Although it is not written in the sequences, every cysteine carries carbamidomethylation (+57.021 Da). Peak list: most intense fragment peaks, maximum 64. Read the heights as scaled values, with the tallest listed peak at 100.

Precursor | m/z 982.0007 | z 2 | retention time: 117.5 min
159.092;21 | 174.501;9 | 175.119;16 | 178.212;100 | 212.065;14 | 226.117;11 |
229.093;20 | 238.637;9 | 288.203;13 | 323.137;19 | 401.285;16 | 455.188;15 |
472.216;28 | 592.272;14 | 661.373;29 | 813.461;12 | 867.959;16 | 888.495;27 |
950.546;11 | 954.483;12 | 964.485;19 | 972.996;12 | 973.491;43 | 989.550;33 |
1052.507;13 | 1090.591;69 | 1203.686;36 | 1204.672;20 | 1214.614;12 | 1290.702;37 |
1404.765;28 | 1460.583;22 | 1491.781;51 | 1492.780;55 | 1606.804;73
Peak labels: {"175.12": "y1+", "212.07": "b2-NH3+", "229.09": "b2+", "288.20": "y2+", "401.29": "y3+", "455.19": "b4-NH3+", "472.22": "b4+", "661.37": "y5+", "867.96": "y15++", "888.50": "y7+", "973.00": "prec-H2O++", "973.49": "prec-NH3++", "989.55": "y8+", "1090.59": "y9+", "1203.69": "y10+", "1290.70": "y11+", "1404.77": "y12+", "1491.78": "y13+", "1492.78": "y13+ isotope", "1606.80": "y14+"}
Sequence: NNKDSNSLTTNIMEILR, 99%
Modifications: none; Mass error: +1.4 ppm; Explained intensity: 68%; Bonds covered: 13 of 16; Observed mass: 1961.987 Da

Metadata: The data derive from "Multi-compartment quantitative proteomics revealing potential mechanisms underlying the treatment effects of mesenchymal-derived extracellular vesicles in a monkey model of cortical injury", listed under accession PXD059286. The sample under study is from Macaca mulatta. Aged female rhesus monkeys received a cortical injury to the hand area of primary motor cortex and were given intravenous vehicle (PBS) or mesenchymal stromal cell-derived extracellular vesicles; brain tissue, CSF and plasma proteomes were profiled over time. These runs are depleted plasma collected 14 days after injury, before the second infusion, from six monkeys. Recorded for this sample: material: depleted plasma; health: cortical injury of primary motor cortex; time: 14 days after injury (before second infusion). The peptides result from digestion with trypsin. The instrument was Orbitrap Fusion Lumos, and the fragmentation method was HCD.